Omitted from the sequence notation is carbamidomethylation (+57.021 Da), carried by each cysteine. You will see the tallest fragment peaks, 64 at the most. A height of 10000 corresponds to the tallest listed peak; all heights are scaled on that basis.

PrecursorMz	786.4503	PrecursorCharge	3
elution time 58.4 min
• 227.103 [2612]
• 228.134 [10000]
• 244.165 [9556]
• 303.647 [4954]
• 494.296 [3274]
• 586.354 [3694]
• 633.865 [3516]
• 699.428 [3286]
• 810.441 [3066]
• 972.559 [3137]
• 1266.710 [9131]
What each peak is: 228.134 [b3], 244.165 [y2], 1266.710 [y12], 586.354 [y6], 633.865 [y12^2], 699.428 [y7], 972.559 [y19^2], 810.441 [y16-17^2], 227.103 [int(EP)]
Peptide call: GVAVSPPLVAAEPELDLLSAALPK, 90%
Modified residues: none
Formula: C108H181N25O33
Monoisotopic mass: 2356.3254 Da
Intensity explained: 85%
Bonds covered: 6 of 23
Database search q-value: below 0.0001
Protein: Adenosylmethionine-8-amino-7-oxononanoate transaminase (RAM_40360, A0A9R0UCZ0)

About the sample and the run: The analysed material came from Amycolatopsis mediterranei S699. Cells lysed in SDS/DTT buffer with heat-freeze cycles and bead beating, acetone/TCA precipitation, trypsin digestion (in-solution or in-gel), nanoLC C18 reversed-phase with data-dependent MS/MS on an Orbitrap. The sample: material: cells. Protease: trypsin. Instrument = Q Exactive.